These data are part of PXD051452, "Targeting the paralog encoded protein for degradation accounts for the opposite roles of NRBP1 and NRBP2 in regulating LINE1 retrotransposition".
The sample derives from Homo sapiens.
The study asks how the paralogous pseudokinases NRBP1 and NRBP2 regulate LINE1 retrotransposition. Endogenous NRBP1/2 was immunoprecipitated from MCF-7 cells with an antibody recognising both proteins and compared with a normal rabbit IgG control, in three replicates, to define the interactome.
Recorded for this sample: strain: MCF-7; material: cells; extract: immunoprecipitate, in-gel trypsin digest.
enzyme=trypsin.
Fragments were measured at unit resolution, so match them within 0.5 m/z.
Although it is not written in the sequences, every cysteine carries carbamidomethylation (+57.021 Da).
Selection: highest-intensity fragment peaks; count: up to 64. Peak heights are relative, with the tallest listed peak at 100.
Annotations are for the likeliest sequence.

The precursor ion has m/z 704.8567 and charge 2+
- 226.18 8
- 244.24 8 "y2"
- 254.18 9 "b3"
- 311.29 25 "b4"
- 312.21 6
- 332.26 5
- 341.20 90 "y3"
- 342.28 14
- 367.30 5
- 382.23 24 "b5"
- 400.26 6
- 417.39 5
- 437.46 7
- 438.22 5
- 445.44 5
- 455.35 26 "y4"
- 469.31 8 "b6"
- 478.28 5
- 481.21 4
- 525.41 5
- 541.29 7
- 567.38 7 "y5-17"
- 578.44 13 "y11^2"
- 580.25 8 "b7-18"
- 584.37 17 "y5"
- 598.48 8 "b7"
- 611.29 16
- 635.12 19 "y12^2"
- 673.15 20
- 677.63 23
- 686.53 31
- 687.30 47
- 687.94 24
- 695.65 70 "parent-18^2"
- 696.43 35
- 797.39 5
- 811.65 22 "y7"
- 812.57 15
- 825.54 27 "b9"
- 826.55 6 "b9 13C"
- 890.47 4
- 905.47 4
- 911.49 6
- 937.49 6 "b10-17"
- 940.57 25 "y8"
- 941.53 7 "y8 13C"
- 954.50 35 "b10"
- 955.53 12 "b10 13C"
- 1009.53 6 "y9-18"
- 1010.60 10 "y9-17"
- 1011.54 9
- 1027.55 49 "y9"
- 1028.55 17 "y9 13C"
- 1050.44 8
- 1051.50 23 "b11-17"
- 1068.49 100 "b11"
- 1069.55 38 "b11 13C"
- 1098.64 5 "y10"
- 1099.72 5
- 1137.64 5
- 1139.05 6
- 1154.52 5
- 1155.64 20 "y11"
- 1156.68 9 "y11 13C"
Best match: (+26.02)-GGIGASENLENPPK [very likely]
Mods: an acetaldehyde adduct on the N-terminus
Calculated monoisotopic mass: 1407.6994 Da
Explained intensity: 68%
Backbone bonds with an ion: 10 of 13
From protein: Protein transport protein Sec16A (SEC16A, O15027)
Taxon: Homo sapiens